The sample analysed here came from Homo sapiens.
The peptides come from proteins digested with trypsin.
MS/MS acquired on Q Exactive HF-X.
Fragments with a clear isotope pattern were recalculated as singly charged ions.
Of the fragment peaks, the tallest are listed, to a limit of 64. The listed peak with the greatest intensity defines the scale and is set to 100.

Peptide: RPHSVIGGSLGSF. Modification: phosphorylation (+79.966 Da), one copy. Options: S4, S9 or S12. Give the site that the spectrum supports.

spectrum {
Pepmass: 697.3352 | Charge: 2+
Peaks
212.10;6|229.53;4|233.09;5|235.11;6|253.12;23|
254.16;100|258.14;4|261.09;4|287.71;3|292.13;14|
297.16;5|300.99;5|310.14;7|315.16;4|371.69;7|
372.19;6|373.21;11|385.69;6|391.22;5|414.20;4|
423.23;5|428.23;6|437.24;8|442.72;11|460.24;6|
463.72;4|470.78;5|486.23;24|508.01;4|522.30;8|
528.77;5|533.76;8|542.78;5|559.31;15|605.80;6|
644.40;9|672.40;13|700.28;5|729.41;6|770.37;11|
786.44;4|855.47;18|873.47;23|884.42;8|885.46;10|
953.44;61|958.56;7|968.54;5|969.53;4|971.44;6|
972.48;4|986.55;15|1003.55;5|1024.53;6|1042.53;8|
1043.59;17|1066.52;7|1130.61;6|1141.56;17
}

The modified site is S4, giving RPHS(ph)VIGGSLGSF. On the basis of b(8)²⁺ at 442.72, b(6) at 770.37 and b(8) at 884.42, the site that fits is S4, not S9. Checked against y(2) at 253.12, b(9)²⁺ at 486.23 and b(11) at 1141.56: S4 fits, no fit for S12.

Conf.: almost certain
What each peak is: [(253.12, "y(2)"), (310.14, "y(3)"), (423.23, "y(4)"), (254.16, "b(2)"), (391.22, "b(3)"), (770.37, "b(6)"), (385.69, "b(6)²⁺"), (414.20, "b(7)²⁺"), (884.42, "b(8)"), (442.72, "b(8)²⁺"), (971.44, "b(9)"), (486.23, "b(9)²⁺"), (542.78, "b(10)²⁺"), (1141.56, "b(11)"), (235.11, "y(2)-H2O"), (292.13, "y(3)-H2O"), (1042.53, "y(11)-H3PO4"), (373.21, "b(3)-H2O"), (460.24, "b(4)-H3PO4"), (559.31, "b(5)-H3PO4"), (672.40, "b(6)-H3PO4"), (729.41, "b(7)-H3PO4"), (786.44, "b(8)-H3PO4"), (873.47, "b(9)-H3PO4"), (953.44, "b(9)-H2O"), (437.24, "b(9)-H3PO4²⁺"), (986.55, "b(10)-H3PO4"), (1066.52, "b(10)-H2O"), (533.76, "b(10)-H2O²⁺"), (1043.59, "b(11)-H3PO4"), (522.30, "b(11)-H3PO4²⁺"), (1130.61, "b(12)-H3PO4"), (605.80, "b(12)-H2O²⁺"), (258.14, "int GSL")]